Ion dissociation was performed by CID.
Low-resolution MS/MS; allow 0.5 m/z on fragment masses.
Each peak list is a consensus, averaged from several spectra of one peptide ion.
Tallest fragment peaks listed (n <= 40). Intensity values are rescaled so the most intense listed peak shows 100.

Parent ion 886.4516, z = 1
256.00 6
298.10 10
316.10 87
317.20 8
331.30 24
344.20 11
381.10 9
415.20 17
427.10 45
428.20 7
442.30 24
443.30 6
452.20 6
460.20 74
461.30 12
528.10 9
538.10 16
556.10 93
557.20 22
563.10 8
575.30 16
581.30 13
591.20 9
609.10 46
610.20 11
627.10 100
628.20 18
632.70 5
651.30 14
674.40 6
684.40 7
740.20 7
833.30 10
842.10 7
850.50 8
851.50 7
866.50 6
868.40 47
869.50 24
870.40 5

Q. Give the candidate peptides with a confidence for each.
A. Q[-17.0265]TVDEALK
Probability: 99%

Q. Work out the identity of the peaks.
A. b6 627.10 | b5 556.10 | y4 460.20 | precursor-H2O 868.40 | b6-H2O 609.10 | b4 427.10 | y3 331.30 | y4-H2O 442.30 | b6 M+1 628.20 | b5-H2O 538.10 | y5 575.30 | y4 M+1 461.30 | b6-H2O M+1 610.20 | a5 528.10 | b4 M+1 428.20 | y4-H2O M+1 443.30 | y6 674.40